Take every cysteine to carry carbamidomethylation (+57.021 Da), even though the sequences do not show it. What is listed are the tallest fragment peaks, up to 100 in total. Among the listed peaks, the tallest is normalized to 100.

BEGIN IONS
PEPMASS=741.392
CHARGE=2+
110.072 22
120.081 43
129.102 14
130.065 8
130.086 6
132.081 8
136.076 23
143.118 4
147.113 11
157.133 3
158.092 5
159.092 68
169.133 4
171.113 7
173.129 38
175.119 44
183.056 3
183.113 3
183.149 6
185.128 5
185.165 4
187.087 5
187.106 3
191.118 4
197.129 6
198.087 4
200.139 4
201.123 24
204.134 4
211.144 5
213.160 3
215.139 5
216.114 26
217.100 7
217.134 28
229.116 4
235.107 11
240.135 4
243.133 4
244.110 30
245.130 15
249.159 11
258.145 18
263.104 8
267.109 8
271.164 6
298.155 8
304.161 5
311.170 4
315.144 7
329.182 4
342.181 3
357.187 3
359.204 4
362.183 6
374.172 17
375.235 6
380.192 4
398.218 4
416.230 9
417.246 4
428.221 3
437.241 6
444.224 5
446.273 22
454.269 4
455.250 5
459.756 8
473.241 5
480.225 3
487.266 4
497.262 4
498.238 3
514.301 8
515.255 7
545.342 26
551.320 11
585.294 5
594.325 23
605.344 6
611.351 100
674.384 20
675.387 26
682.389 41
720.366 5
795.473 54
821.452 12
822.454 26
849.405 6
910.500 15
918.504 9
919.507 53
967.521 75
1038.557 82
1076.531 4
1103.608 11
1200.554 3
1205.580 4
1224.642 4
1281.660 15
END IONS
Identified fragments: {"175.12": "y1", "304.16": "y2", "417.25": "y3", "514.30": "y4", "611.35": "y5", "682.39": "y6", "795.47": "y7", "910.50": "y8", "967.52": "y9", "1038.56": "y10", "1224.64": "y11", "1281.66": "y12", "201.12": "b2", "258.15": "b3", "444.22": "b4", "158.09": "y1-NH3", "594.33": "y5-NH3", "183.11": "b2-H2O", "240.14": "b3-H2O", "173.13": "a2", "416.23": "a4", "143.12": "internal LG-CO", "157.13": "internal LA-CO", "171.11": "internal LG", "183.15": "internal PL-CO", "185.13": "internal LA", "211.14": "internal PL", "215.14": "internal LE-CO", "216.11": "internal GW-CO", "229.12": "internal DL", "243.13": "internal LE", "244.11": "internal GW", "315.14": "internal GWA", "437.24": "internal PPLE", "159.09": "immonium W"}
ID: SLGWAGDLAPPLER (very strong, 99%)
Calculated monoisotopic mass: 1480.7674 Da | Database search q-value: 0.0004 | Neutral mass: 1480.769 Da | Order not fixed by the main ion series: S1-L2

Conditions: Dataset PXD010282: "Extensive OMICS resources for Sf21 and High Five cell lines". Organisms in this study: Spodoptera frugiperda and Trichoplusia ni. Recorded for this sample: strain: Sf21; material: cells; extract: tryptic peptides, high pH reversed-phase prefractionated; method: MaxQuant Andromeda peak list, HCD FTMS. The digesting enzyme was trypsin. Fragment m/z values are singly charged equivalents where a charge could be assigned, and as recorded otherwise.